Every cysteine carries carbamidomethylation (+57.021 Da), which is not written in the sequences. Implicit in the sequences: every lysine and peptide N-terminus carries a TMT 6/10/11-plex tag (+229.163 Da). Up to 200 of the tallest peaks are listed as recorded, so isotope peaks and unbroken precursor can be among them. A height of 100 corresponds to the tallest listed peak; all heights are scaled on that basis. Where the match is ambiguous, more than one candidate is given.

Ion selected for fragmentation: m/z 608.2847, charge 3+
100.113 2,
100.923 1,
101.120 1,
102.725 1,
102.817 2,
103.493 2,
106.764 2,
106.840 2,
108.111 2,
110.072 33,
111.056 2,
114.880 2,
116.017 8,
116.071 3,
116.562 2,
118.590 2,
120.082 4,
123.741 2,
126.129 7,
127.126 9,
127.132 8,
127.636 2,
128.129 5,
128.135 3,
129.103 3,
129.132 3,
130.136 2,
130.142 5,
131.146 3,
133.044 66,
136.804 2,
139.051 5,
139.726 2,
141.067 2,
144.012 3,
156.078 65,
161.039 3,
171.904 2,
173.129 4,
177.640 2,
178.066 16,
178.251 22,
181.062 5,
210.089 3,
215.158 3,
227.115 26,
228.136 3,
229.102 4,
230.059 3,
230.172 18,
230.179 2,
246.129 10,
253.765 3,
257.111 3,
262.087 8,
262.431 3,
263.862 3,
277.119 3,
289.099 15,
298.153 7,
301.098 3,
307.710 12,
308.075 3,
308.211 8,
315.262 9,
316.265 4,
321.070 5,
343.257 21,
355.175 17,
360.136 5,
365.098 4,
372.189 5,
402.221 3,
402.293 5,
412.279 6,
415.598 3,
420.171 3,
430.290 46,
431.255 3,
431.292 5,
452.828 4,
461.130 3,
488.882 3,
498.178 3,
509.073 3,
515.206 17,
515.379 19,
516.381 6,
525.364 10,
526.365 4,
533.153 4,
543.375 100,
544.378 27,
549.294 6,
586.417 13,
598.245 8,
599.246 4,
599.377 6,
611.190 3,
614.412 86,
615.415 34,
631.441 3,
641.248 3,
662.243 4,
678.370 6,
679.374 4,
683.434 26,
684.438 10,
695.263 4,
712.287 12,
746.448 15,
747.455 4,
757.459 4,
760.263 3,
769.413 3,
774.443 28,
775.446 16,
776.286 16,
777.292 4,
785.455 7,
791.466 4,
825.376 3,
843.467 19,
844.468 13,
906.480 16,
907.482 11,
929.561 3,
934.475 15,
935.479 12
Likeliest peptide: ISLACCLNM[+15.9949]CGAAH (0.99)
Monoisotopic mass: 1821.8197 Da | Explained intensity: 72% | Bond coverage: 13 of 13 | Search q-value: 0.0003 | Source protein: Sulfite reductase, dissimilatory-type beta subunit (Dhaf_0253, B8G0Q2) | Species: Desulfitobacterium hafniense | Peptide ends: one end was not made by the enzyme | Order not shown by the fragments: none
Fragment annotation: 110.072 -> H immonium; 126.129 -> reporter ion; 127.126 -> reporter ion; 127.132 -> reporter ion; 128.129 -> reporter ion; 128.135 -> reporter ion; 129.132 -> reporter ion; 130.136 -> reporter ion; 130.142 -> reporter ion; 131.146 -> reporter ion; 133.044 -> C(cam) immonium; 156.078 -> y1+; 227.115 -> y2+; 228.136 -> internal LN; 230.172 -> whole tag; 262.087 -> internal NM[+15.9949]; 289.099 -> internal CGA; 298.153 -> y3+; 308.075 -> internal M[+15.9949]C; 315.262 -> a1+; 316.265 -> a1+ iso1; 321.070 -> internal CC; 343.257 -> b1+; 355.175 -> y4+; 360.136 -> internal CGAA; 365.098 -> internal M[+15.9949]CG; 402.293 -> a2+; 412.279 -> b2-H2O+; 430.290 -> b2+; 431.292 -> b2+ iso1; 515.206 -> y5+; 515.379 -> a3+; 516.381 -> a3+ iso1; 525.364 -> b3-H2O+; 526.365 -> b3-H2O+ iso1; 543.375 -> b3+; 544.378 -> b3+ iso1; 586.417 -> a4+; 598.245 -> y6-CH4SO+; 599.246 -> y6-CH4SO+ iso1; 614.412 -> b4+; 615.415 -> b4+ iso1; 662.243 -> y6+; 712.287 -> y7-CH4SO+; 746.448 -> a5+; 747.455 -> a5+ iso1; 774.443 -> b5+; 775.446 -> b5+ iso1; 776.286 -> y7+; 777.292 -> y7+ iso1; 825.376 -> y8-CH4SO+; 906.480 -> a6+; 907.482 -> a6+ iso1; 934.475 -> b6+; 935.479 -> b6+ iso1

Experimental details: Biological source: Desulfitobacterium hafniense DCB-2. Recorded for this sample: strain: DCB-2; material: cells; extract: OFF-Gel peptide fraction; fraction: 10. Protein digestion was performed with trypsin. Fragment spectra were generated by HCD and measured on Orbitrap Fusion Lumos.